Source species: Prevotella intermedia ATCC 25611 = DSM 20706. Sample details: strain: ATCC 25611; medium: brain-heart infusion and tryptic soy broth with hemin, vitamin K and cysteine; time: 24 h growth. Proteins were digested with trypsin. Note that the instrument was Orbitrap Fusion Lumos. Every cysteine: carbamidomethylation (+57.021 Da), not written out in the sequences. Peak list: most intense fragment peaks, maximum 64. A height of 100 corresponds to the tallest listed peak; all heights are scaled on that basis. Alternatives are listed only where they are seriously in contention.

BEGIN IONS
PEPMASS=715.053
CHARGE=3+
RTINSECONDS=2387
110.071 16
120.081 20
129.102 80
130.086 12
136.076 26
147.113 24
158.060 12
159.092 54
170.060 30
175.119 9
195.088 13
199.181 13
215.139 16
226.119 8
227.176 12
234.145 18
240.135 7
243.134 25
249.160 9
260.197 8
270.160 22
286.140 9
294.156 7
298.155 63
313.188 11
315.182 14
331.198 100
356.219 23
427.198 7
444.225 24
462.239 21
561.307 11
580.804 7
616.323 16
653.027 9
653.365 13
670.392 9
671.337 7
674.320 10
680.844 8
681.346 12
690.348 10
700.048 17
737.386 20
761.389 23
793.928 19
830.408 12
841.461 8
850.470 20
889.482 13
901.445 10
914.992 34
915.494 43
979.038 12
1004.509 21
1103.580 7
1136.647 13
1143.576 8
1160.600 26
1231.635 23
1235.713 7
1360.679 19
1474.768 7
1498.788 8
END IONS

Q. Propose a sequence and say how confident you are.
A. WKELLLEAGVDKAEVMPSK
Reliability: almost certain, 99%

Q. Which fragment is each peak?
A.
129.10  y1-H2O
130.09  y1-NH3
147.11  y1
159.09  immonium W
199.18  int LL-CO
215.14  int EL-CO
227.18  int LL
234.15  y2
243.13  int EL
298.16  b2-NH3
313.19  y3-H2O
315.18  b2
331.20  y3
356.22  int ELL
427.20  b3-NH3
444.23  b3
462.24  y4
561.31  y5
580.80  y11++
616.32  y12++
653.03  y18+++
653.37  b5-NH3
670.39  b5
680.84  y13++
681.35  y13++ M+1
690.35  y6
737.39  y14++
761.39  y7
793.93  y15++
841.46  b15++
850.47  y16++
889.48  y8
914.99  y17++
915.49  y17++ M+1
979.04  y18++
1004.51  y9
1103.58  y10
1143.58  y11-NH3
1160.60  y11
1231.64  y12
1360.68  y13